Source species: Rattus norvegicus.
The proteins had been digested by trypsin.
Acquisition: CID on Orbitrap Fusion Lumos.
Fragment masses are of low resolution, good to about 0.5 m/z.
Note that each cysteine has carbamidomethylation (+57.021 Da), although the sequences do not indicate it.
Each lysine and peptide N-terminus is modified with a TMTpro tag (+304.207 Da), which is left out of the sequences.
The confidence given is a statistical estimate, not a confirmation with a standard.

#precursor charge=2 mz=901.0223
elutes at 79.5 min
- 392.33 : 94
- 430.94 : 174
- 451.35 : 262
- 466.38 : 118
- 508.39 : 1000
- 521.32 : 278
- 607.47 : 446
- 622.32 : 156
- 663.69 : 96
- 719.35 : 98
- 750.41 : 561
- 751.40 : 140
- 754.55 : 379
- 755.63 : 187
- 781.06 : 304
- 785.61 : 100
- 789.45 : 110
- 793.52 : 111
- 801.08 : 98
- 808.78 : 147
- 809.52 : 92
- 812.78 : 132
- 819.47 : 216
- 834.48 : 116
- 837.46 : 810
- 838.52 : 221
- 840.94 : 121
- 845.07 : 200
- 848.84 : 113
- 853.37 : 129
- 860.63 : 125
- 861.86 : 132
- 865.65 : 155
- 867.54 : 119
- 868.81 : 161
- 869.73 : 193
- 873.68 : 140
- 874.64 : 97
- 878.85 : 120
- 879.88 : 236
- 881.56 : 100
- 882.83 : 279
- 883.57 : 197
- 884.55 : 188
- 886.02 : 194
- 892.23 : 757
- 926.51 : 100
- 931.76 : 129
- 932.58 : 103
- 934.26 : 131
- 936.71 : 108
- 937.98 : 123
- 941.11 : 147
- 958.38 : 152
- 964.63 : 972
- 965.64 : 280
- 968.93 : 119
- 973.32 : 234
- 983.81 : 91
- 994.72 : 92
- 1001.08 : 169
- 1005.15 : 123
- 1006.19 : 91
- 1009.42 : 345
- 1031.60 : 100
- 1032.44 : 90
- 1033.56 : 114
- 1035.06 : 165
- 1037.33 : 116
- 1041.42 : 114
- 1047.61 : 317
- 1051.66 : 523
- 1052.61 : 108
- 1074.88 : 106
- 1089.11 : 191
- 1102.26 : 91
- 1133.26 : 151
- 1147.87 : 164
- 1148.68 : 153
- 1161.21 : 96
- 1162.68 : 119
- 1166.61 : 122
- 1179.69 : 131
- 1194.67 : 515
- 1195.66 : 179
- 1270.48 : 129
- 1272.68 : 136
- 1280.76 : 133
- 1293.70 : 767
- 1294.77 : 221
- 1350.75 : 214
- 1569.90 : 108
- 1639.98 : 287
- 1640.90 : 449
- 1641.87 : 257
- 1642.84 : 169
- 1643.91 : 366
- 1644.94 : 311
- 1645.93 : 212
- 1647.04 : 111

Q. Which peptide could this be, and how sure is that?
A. SETQSPLFVGK - 99%

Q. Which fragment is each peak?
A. 392.33: b1; 451.35: y1; 508.39: y2; 521.32: b2; 607.47: y3; 622.32: b3; 750.41: b4; 751.40: b4 13C; 754.55: y4; 755.63: y4 13C; 819.47: b5-H2O; 837.46: b5; 838.52: b5 13C; 867.54: y5; 892.23: p-H2O++; 964.63: y6; 965.64: y6 13C; 1047.61: b7; 1051.66: y7; 1052.61: y7 13C; 1162.68: y8-NH3; 1179.69: y8; 1194.67: b8; 1195.66: b8 13C; 1280.76: y9; 1293.70: b9; 1294.77: b9 13C; 1350.75: b10

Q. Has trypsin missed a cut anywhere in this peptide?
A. There are none.

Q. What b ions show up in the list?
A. b1, b2, b3, b4, b5, b7, b8, b9 and b10.

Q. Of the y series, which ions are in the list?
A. y1, y2, y3, y4, y5, y6, y7, y8 and y9.

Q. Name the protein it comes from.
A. Alpha-1-antiproteinase (Serpina1, P17475), residues 395 to 405.